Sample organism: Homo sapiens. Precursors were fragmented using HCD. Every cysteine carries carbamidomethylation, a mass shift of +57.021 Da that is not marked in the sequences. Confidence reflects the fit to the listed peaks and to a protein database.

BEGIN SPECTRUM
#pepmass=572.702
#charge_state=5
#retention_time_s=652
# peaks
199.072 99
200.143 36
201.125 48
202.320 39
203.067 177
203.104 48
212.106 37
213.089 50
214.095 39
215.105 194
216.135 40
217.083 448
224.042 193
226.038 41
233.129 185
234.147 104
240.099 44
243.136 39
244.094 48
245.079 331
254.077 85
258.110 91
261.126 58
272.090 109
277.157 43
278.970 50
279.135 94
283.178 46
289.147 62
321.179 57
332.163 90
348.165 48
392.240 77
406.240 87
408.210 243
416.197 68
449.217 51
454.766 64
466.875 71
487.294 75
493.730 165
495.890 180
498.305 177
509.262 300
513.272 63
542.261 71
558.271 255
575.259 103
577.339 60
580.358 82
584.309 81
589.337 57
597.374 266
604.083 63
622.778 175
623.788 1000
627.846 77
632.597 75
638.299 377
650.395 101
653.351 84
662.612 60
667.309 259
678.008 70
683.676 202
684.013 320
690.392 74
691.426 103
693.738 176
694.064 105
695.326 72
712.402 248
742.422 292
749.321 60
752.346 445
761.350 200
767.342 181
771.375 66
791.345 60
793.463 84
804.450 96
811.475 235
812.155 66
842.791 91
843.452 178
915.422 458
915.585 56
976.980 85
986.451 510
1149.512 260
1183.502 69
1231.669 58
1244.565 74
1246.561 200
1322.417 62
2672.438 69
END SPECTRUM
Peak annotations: 234.147 [y2 +SK], 321.179 [y3 +S], 408.210 [y4 +S], 509.262 [y5 +T], 638.299 [y6 +E], 767.342 [y7 +E], 1183.502 [y11], 683.676 [y19+++], 215.105 [b2 +DV], 584.309 [b6], 712.402 [b7 +K], 811.475 [b8 +V], 406.240 [b8++], 454.766 [b9++ +P], 216.135 [y2-H2O], 793.463 [b8-H2O], 684.013 [y19+++ 13C]
Assignment: DVGPKSKVPPSTQVKKGEETEETSSSK
Confidence in the match: strong
Molecular formula: C120H203N33O47
Theoretical neutral mass: 2858.4509 Da
Explained intensity: 22%
Bond coverage: 12 of 26
Source protein: Craniofacial development protein 1 (CFDP1, Q9UEE9)